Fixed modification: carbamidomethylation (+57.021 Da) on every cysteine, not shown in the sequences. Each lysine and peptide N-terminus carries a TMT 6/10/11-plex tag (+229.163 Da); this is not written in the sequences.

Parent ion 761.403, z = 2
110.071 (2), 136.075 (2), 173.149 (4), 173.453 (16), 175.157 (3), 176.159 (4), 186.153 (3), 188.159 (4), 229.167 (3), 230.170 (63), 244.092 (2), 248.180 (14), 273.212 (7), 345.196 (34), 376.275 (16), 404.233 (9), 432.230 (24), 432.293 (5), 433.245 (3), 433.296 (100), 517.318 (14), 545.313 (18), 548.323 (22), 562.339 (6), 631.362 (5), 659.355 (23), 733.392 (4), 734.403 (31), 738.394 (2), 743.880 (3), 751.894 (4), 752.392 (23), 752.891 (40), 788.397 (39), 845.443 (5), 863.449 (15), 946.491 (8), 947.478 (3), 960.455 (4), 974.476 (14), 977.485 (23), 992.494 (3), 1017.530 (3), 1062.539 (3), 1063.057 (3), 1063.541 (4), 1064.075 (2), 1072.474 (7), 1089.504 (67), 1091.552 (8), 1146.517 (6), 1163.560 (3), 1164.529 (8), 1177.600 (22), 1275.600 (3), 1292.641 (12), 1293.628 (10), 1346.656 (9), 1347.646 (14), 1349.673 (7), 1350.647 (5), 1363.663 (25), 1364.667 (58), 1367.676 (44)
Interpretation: DSLNEWDGK (99%)
Modifications: only the fixed ones | Share of listed intensity explained: 65% | Cleavages seen: 8 of 8
Interpreted peaks: cleaved tag 230.170 | NE internal 244.092 | b1 345.196 | y1 376.275 | a2 404.233 | b2 432.230 | y2 433.296 | a3 517.318 | b3 545.313 | y3 548.323 | a4 631.362 | b4 659.355 | y4 734.403 | parent-H2O^2 752.392 | parent-NH3^2 752.891 | b5 788.397 | y5 863.449 | y6-NH3 960.455 | b6 974.476 | y6 977.485 | b7-NH3 1072.474 | b7 1089.504 | b8 1146.517 | y8 1177.600

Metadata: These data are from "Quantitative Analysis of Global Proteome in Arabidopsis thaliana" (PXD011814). Sample origin: Arabidopsis thaliana. Sample details: material: seedling. Digest: trypsin. Tandem mass spectra were obtained on Q Exactive by means of HCD fragmentation.